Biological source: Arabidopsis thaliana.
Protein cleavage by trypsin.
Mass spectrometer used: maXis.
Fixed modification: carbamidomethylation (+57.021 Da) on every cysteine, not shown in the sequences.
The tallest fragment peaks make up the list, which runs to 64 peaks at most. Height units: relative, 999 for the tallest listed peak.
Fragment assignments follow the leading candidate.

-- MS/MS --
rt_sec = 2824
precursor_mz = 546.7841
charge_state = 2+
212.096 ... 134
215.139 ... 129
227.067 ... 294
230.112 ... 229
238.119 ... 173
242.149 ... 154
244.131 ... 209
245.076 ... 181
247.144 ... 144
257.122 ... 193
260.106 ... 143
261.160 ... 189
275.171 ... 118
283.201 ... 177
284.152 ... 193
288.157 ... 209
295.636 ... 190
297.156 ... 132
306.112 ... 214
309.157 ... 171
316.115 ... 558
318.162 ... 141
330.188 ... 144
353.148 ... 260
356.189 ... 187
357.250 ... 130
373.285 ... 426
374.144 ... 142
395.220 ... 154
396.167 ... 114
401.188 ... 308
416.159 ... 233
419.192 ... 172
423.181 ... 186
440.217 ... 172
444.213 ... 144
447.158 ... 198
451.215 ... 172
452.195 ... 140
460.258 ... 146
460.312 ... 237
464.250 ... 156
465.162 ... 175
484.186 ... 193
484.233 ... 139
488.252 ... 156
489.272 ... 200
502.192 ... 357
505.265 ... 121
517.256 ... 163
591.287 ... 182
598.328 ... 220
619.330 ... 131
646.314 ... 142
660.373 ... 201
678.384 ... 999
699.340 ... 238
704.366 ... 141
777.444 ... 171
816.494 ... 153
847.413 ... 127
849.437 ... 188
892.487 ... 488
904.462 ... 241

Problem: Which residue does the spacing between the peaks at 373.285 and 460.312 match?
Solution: The residue mass of serine (S) is 87.032, which matches the gap of 87.027.

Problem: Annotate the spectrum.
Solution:
373.285 y3+ +LLK
460.312 y4+ +S
678.384 y6+ +MS
777.444 y7+ +V
892.487 y8+ +D
316.115 b3+ +AED
660.373 y6-H2O+
288.157 internal SSL
306.112 internal MSS

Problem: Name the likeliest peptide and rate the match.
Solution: AEDVMSSLLK (99%)

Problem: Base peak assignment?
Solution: Peak m/z 678.384 -> y6+: the last 6 residues (MSSLLK), charge 1+.